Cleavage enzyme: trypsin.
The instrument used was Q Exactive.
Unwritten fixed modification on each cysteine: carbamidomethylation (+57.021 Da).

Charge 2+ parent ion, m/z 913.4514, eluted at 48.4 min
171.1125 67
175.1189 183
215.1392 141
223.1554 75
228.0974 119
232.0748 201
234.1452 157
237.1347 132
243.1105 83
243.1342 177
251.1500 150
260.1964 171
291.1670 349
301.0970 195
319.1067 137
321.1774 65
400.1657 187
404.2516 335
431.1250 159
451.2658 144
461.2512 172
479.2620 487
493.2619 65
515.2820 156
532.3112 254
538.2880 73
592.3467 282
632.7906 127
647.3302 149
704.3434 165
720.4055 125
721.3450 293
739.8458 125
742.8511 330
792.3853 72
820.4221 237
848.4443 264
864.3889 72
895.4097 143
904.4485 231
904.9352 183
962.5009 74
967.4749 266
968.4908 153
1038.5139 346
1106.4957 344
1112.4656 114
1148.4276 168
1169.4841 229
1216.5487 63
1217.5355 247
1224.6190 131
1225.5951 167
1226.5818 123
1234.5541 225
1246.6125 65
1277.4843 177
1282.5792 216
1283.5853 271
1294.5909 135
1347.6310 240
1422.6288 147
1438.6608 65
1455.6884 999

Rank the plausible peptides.
EILHVQGGQCGN[+0.9840]QIGSK
Certainty: 98%

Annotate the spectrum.
291.1670 = y3, 1106.4957 = y11, 404.2516 = y4, 592.3467 = b5, 532.3112 = y5, 1217.5355 = y12-NH3, 904.4485 = precursor-H2O(2+), 1234.5541 = y12, 904.9352 = precursor-NH3(2+), 243.1342 = b2, 234.1452 = y2, 515.2820 = y5-NH3, 647.3302 = y6, 215.1392 = a2, 1294.5909 = b12, 720.4055 = b6, 243.1105 = int QGG, 962.5009 = b9, 864.3889 = y8, 792.3853 = y15(2+), 1216.5487 = y12-H2O

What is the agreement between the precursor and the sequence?
Calculated m/z: 913.4467; error: +5.1 ppm.